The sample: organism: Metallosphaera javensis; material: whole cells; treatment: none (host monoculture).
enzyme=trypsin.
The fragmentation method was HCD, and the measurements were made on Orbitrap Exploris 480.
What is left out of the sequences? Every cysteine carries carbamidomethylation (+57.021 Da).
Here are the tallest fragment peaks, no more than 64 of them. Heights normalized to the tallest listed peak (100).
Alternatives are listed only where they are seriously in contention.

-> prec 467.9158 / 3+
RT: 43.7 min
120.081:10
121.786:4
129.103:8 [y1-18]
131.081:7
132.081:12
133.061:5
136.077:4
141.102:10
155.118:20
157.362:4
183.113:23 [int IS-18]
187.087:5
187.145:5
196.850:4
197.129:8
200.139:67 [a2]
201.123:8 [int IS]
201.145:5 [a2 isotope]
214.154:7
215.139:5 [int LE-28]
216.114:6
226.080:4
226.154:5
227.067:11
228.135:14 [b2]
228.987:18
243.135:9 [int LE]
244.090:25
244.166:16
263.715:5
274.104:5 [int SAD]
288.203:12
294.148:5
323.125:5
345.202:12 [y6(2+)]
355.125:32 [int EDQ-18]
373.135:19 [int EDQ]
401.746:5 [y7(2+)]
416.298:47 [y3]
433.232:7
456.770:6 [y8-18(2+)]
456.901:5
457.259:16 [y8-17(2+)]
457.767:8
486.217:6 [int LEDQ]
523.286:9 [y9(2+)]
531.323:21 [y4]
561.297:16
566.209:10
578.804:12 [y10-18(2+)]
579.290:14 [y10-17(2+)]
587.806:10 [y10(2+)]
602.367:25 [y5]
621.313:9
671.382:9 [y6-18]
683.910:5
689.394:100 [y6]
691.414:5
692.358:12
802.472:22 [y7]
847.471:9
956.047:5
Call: NLEDQISADLRK
Match confidence: almost certain
Lower-ranked matches: n/a
Calculated monoisotopic mass: 1400.7260 Da
Mass error: -0.3 ppm
Measured neutral mass: 1400.726 Da
Residues whose order the peaks leave open: N1-L2, D4-Q5, L10-K12